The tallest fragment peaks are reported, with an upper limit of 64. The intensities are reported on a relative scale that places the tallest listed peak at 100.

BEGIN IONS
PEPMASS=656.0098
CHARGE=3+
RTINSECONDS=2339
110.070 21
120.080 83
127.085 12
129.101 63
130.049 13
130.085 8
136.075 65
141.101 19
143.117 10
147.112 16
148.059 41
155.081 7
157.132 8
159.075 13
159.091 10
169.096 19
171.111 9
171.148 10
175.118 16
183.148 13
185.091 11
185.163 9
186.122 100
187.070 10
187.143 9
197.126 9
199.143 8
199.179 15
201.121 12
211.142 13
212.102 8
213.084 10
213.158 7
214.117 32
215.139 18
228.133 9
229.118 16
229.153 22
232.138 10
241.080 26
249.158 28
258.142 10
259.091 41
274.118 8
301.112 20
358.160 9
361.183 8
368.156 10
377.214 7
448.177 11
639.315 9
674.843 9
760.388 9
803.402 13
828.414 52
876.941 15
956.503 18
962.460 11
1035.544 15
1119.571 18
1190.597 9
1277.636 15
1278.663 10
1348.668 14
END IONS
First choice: NVFSGIASAYKPEQLEGR (highly likely, 90%)
Precursor error: +6.1 ppm | Matched intensity: 47% | Backbone bonds with an ion: 11 of 17 | Observed mass: 1965.008 Da | Order taken from the database: N1-V2, S4-I6, P12-L15
Peak assignments: 120.080 imm F, 136.075 imm Y, 143.117 GI-CO internal, 159.075 AS internal, 171.111 GI internal, 175.118 y1, 186.122 a2, 187.070 EG internal, 214.117 b2, 229.118 y4-NH3++, 232.138 y2, 258.142 SGI internal, 361.183 b3, 639.315 y11++, 674.843 y12++, 803.402 b15++, 828.414 y7, 876.941 y16++, 956.503 y8, 1119.571 y9, 1190.597 y10, 1277.636 y11, 1348.668 y12

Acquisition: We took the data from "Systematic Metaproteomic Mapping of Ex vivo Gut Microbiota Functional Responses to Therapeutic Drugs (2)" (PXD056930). Sample details: organism: human gut metagenome; material: feces (ex vivo cultured gut microbiota). Cleavage enzyme: trypsin. Instrument and fragmentation method: Orbitrap Exploris 480, HCD.